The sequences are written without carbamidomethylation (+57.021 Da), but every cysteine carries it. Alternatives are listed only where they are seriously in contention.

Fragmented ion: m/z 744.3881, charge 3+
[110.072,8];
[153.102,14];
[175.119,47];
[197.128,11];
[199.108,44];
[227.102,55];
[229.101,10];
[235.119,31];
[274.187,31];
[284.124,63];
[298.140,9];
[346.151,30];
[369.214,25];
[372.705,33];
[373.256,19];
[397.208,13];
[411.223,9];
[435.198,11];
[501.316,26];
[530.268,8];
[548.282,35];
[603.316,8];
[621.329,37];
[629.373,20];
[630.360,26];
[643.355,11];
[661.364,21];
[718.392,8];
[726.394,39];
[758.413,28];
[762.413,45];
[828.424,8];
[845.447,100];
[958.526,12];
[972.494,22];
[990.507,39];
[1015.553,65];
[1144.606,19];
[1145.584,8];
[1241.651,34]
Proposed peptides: {"HPEAILTPMPEGLSQ[Deamidated]QQVVR": "50%", "HPEAILTPMPEGLSQQ[Deamidated]QVVR": "45%"}
Source protein: Rho guanine nucleotide exchange factor 10 (ARHGEF10, O15013)
Protein's organism: Homo sapiens
Assigned peaks (first sequence):
y(7): 845.447
y(9): 1015.553
int PEG: 284.124
int PE: 227.102
y(1): 175.119
b(7): 762.413
int TP: 199.108
b(9): 990.507
y(11)++: 621.329
b(5): 548.282
y(11): 1241.651
b(7)-H2O++: 372.705
b(2): 235.119
y(2): 274.187
b(3)-H2O: 346.151
y(6): 758.413
y(4): 501.316
b(9)-H2O: 972.494
b(6): 661.364
y(5): 629.373
y(3): 373.256
int PEGL: 397.208
y(8): 958.526
b(6)-H2O: 643.355
b(4): 435.198
int PM: 229.101
int PEAI: 411.223
int PEA: 298.140
b(5)-H2O: 530.268
imm H: 110.072
y(7)-NH3: 828.424

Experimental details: Derived from Homo sapiens. Digestion protease: trypsin. The experiment used HCD for fragmentation.